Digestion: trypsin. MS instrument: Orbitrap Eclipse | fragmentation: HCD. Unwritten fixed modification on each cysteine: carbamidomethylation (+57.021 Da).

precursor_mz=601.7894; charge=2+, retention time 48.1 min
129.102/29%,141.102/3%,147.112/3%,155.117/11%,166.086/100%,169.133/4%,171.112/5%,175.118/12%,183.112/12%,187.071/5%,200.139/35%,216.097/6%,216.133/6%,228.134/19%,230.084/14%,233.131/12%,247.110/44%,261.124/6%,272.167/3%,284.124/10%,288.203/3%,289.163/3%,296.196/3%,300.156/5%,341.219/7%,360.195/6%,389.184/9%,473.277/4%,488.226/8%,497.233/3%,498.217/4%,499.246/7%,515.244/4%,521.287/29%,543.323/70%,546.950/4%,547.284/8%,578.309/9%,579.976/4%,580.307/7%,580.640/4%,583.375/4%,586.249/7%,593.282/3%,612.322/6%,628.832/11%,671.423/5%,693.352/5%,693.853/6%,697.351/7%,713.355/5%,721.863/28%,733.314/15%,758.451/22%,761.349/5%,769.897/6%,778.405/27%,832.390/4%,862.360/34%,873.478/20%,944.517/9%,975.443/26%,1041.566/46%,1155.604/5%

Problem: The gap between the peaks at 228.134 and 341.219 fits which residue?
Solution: Between the peaks lies a gap of 113.085, matching leucine or isoleucine (L/I), for which the residue mass is 113.084.

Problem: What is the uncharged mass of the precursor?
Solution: Computed: 1201.564 Da. Method: (m/z − 1.00728) × 2.

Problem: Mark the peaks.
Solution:
175.118	y1
200.139	a2
228.134	b2
289.163	y2
341.219	b3
488.226	y7^2+
586.249	y4
733.314	y5
862.360	y6
975.443	y7

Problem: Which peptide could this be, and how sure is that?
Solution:
1. NLIEFCHNR [99%]
Another precursor seems to contribute: VM[+15.9949]LGETNPADSKPGTIR, charge 3, m/z 601.31; its peaks: b2 247.110, y2 288.203, b3 360.195, y5 543.323, y6 671.423, y7 758.451, b7 761.349, y8 873.478, y9 944.517, y10 1041.566, y11 1155.604